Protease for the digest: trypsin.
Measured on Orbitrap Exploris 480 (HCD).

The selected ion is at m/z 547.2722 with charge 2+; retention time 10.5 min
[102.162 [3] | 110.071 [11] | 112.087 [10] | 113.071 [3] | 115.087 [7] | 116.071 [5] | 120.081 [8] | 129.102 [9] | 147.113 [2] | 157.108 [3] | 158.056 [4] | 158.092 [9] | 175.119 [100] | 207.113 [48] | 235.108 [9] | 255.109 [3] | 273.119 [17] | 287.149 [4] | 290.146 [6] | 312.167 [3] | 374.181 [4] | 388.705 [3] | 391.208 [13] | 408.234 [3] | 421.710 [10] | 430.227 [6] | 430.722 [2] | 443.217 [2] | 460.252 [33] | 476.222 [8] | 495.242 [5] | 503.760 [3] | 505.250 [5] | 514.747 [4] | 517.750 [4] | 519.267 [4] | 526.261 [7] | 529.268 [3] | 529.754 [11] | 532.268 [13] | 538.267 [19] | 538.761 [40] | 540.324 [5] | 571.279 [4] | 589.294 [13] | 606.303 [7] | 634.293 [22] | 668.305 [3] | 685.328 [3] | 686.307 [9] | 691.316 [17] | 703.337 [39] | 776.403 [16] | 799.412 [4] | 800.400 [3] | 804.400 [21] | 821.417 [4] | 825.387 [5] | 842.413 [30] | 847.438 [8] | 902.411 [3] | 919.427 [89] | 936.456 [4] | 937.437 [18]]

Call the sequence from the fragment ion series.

The neutral mass is 1092.530 Da for the 2+ precursor at m/z 547.2722.

The y-ion series, read from the C-terminus, with a start of 19.018 (water plus a proton):
y1 175.119: +156.101 = R
y2 290.146: +115.027 = D
y4 460.252: +170.106 = possibly A + V, or G + L/I
y5 589.294: +129.042 = E
y6 703.337: +114.043 = N
From the last y ion up to MH+: 390.20 = a gap of unknown composition

b fragments, read from the N-terminus, starting with one proton (1.007):
b2 235.108: +234.101 = possibly A + Y, or F + S, or H + P
b3 391.208: +156.100 = R
b4 505.250: +114.042 = N
b5 634.293: +129.043 = E
b6 691.316: +57.023 = G
b7 804.400: +113.084 = L/I
b8 919.427: +115.027 = D
Taking water and the last b ion from MH+ leaves 156.10 = R

The steps fix [234.101 Da]RNEGLDR, where a mass stands for residues that they leave open. Any L could be I.

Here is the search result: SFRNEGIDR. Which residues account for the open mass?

Gap 234.101 -> SF (234.100)
Calculated mass 1092.531 Da; observed 1092.530 Da.

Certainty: 99%
Identified fragments: 175.119 (y1); 290.146 (y2); 460.252 (y4); 589.294 (y5); 703.337 (y6); 430.227 (y7++); 503.760 (y8++); 235.108 (b2); 391.208 (b3); 505.250 (b4); 634.293 (b5); 691.316 (b6); 804.400 (b7); 919.427 (b8); 157.108 (y1-H2O); 158.092 (y1-NH3); 273.119 (y2-NH3); 571.279 (y5-H2O); 685.328 (y6-H2O); 686.307 (y6-NH3); 842.413 (y7-NH3); 421.710 (y7-NH3++); 495.242 (y8-NH3++); 374.181 (b3-NH3); 207.113 (a2); 606.303 (a5); 776.403 (a7); 538.267 (prec-H2O++); 538.761 (prec-NH3++); 112.087 (imm R-NH3); 120.081 (imm F)